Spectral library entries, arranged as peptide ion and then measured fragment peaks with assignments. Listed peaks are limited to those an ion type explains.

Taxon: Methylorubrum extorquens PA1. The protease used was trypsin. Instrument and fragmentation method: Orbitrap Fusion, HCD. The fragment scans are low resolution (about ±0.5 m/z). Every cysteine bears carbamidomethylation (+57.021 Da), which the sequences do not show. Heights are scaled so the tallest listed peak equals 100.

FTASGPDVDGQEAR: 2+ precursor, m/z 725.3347
493.86 100.0 y9^2+; 522.55 40.9 y10^2+; 560.46 43.0 y5; 592.57 27.5 y12-H2O^2+; 601.54 48.5 y12^2+; 675.53 84.1 y6; 716.57 19.5 p-H2O^2+; 757.56 21.0 b8-H2O or y7-NH3
986.55 69.4 y9; 987.56 40.8 y9 13C; 1043.64 29.4 y10; 1130.70 33.8 y11; 1201.68 24.2 y12; 1202.75 20.3 y12 13C
P(correct): 99%

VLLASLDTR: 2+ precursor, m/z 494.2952
157.05 7.6 y1-H2O; 175.14 9.8 y1; 185.13 100.0 a2; 213.14 72.2 b2; 276.18 60.4 y2; 298.21 4.3 a3; 326.27 16.6 b3; 374.33 3.8 y3-NH3
391.28 9.3 y3; 504.43 4.1 y4; 591.41 48.9 y5; 592.44 7.9 y5 13C; 644.59 3.4 y6-H2O; 662.49 68.9 y6; 663.44 18.2 y6 13C; 775.60 95.2 y7
776.69 18.9 y7 13C; 888.73 4.8 y8
P(correct): 99%